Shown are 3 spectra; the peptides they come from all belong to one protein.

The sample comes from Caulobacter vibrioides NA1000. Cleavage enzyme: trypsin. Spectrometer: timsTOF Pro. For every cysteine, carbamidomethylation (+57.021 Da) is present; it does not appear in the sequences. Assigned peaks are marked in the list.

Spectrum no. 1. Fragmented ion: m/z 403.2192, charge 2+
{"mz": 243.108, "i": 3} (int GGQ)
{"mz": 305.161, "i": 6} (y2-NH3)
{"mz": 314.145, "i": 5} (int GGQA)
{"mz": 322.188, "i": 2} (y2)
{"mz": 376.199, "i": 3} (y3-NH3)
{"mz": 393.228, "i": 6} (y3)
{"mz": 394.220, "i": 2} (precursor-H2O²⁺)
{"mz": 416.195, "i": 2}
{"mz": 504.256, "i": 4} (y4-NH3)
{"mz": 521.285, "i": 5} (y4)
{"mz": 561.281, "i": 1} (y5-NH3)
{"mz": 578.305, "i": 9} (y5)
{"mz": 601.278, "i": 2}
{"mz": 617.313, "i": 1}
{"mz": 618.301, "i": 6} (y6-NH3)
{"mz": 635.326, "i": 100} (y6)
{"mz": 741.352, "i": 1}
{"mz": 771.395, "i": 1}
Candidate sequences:
1. GIGGQAFR (near certain)

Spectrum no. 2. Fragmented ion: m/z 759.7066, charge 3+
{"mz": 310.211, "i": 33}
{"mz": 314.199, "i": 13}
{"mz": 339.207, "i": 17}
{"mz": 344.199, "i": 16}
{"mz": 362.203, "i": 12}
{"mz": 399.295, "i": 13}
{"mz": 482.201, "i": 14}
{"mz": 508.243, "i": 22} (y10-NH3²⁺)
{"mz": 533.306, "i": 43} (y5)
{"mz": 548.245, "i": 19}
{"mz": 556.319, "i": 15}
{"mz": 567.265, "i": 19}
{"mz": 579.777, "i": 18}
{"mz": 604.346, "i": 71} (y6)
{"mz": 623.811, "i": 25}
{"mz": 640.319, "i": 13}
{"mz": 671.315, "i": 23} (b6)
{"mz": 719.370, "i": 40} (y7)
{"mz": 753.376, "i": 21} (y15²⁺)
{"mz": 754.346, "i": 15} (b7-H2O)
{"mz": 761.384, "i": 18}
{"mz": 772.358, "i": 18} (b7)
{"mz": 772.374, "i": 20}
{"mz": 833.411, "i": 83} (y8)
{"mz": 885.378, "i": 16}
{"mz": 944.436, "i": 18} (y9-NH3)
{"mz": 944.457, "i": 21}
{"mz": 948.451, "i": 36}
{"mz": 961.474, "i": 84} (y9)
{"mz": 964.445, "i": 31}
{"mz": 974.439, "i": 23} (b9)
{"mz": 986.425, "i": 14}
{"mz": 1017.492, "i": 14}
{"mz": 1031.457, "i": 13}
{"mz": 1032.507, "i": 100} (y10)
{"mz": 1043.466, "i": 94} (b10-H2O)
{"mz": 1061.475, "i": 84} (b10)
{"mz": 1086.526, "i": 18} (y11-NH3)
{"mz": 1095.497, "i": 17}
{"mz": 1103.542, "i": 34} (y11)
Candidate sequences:
1. NPIQM[+15.9949]ATMASIAAQNDAGSTLR (near certain)

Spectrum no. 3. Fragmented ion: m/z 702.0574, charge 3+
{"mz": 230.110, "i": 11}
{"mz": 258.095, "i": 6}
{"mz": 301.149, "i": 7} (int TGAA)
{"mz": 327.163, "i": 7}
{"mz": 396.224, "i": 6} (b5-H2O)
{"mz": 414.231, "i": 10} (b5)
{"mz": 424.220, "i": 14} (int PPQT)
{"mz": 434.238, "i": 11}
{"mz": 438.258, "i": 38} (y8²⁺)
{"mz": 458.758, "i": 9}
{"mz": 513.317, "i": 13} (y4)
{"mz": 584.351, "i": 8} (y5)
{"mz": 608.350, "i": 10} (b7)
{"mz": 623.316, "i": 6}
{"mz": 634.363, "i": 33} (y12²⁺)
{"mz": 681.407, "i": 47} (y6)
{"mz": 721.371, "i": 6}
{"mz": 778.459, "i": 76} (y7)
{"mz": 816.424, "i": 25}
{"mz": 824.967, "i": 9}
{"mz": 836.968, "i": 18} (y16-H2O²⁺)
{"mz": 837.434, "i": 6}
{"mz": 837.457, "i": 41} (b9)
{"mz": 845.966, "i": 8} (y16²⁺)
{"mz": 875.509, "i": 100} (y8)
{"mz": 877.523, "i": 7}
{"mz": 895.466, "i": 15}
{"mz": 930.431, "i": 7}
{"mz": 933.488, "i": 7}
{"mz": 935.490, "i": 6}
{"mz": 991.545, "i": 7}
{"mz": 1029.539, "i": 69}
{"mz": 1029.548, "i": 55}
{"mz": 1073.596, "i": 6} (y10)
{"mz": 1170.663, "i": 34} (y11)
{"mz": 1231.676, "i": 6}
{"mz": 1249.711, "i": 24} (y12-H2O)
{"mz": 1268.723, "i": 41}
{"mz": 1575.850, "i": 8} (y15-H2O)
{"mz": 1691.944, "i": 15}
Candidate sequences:
1. LTGAAPPQTPPPTPPPAPLQR (near certain)

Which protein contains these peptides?
Type I protein secretion ATP-binding protein RsaD (rsaD, A0A0H3C5F7).

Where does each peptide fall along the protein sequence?
GIGGQAFR (113-120), NPIQMATMASIAAQNDAGSTLR (180-201), LTGAAPPQTPPPTPPPAPLQR (556-576).

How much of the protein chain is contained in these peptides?
Residues covered: 51; residues in the protein: 578; coverage: 9%.